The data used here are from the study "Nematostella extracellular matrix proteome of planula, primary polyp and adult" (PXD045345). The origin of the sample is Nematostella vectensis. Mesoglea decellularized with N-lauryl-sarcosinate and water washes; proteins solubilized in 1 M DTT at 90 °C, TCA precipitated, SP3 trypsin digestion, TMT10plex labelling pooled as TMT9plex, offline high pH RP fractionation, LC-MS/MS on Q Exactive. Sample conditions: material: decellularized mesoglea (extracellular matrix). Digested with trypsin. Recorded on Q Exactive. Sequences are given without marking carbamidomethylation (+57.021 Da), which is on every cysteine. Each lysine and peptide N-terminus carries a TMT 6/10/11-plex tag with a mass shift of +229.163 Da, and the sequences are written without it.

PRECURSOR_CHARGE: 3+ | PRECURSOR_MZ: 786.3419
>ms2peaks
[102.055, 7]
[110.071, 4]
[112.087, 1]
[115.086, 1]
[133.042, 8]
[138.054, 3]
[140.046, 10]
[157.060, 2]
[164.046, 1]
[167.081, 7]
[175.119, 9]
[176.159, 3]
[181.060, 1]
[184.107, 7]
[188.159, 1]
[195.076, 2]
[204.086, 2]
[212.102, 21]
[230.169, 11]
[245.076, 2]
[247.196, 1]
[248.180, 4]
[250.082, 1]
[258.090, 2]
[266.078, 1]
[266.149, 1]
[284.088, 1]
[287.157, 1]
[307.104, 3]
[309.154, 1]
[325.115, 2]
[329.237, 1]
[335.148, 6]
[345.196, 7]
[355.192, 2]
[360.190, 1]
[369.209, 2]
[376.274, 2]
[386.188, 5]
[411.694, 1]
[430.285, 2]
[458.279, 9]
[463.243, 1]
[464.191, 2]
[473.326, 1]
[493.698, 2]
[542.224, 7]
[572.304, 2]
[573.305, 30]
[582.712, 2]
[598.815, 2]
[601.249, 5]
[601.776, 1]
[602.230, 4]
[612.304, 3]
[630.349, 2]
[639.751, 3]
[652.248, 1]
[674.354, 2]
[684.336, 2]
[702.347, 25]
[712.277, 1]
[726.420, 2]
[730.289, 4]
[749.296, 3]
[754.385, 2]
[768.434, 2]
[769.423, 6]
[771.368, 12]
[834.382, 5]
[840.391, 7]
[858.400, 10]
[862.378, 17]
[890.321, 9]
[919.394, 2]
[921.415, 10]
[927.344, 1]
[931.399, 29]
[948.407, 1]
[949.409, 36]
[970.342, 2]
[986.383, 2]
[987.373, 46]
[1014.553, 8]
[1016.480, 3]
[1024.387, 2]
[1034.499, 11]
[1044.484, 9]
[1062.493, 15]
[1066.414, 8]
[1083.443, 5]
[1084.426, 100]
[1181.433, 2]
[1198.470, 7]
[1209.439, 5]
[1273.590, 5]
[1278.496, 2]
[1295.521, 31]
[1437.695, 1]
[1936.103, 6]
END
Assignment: DIDECSLPNPPCQ[Deamidated]HECR
Estimated confidence: very strong, 98%
Modifications: deamidation on Q13; Formula: C92[13C]4H150N27[15N]O35S3; Error: -2.0 ppm; Intensity explained: 76%; Backbone bonds with an ion: 16 of 16; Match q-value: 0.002; Neutral mass: 2356.004 Da; Residues the ladder does not order: none
Ions assigned:
- 102.06: Imm-E
- 110.07: Imm-H
- 112.09: Imm-R-NH3
- 133.04: Imm-C(cam)
- 175.12: y1
- 184.11: PN-CO internal
- 212.10: PN internal
- 230.17: intact tag
- 245.08: DE internal
- 258.09: PC internal
- 309.15: PNP internal
- 335.15: y2
- 345.20: b1
- 430.29: a2
- 458.28: b2
- 464.19: y3
- 573.31: b3
- 601.25: y4
- 639.75: y10-NH3++
- 674.35: a4
- 684.34: b4-H2O
- 702.35: b4
- 712.28: y5-H2O
- 730.29: y5
- 834.38: a5
- 862.38: b5
- 890.32: y6
- 921.42: a6
- 931.40: b6-H2O
- 949.41: b6
- 970.34: y7-NH3
- 987.37: y7
- 1034.50: a7
- 1044.48: b7-H2O
- 1062.49: b7
- 1066.41: y8-H2O
- 1083.44: b16-NH3++
- 1084.43: y8
- 1181.43: y9-NH3
- 1198.47: y9
- 1273.59: b9
- 1278.50: y10-NH3
- 1295.52: y10